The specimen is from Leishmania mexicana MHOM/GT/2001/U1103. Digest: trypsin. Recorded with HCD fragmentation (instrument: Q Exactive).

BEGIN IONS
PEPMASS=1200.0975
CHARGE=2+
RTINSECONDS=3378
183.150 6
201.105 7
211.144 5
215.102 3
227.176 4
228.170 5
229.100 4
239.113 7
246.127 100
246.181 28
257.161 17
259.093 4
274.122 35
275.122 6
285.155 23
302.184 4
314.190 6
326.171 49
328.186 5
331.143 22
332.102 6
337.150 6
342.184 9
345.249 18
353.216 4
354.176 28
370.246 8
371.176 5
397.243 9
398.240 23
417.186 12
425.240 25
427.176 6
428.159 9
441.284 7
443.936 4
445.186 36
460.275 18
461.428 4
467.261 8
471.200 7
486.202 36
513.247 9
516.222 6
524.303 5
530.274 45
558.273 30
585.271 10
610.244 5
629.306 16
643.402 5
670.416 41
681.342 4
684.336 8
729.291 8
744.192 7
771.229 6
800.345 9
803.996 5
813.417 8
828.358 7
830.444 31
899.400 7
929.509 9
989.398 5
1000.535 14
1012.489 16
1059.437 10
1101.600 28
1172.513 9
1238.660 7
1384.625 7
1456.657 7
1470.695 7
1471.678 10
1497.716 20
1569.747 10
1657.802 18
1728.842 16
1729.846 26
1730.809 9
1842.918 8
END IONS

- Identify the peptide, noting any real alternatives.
  C(+57.02)IGGGILAC(+57.02)GTTHTAVC(+57.02)PLDVVK (confident)

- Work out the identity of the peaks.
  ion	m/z
int PL-CO	183.15
int PL	211.14
int DV	215.10
int IL	227.18
y2-H2O	228.17
int TH	239.11
a2	246.13
y2	246.18
b2	274.12
int IGGG	285.16
int PLD	326.17
int LDV	328.19
b3	331.14
y3	345.25
int C(+57.02)PL	371.18
int PLDV	425.24
b5-H2O	427.18
b5	445.19
y4	460.28
int C(+57.02)PLD	486.20
a6	530.27
b6	558.27
y6	670.42
y7-NH3	813.42
y7	830.44
y8	929.51
y9	1000.54
y10	1101.60
y11	1238.66
b15	1470.70
b16	1569.75
y15	1657.80
y16	1728.84
y16 13C	1729.85

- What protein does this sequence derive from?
  Mitochondrial phosphate transporter (LMXM_34_4430, E9B6X2), residues 27 to 49.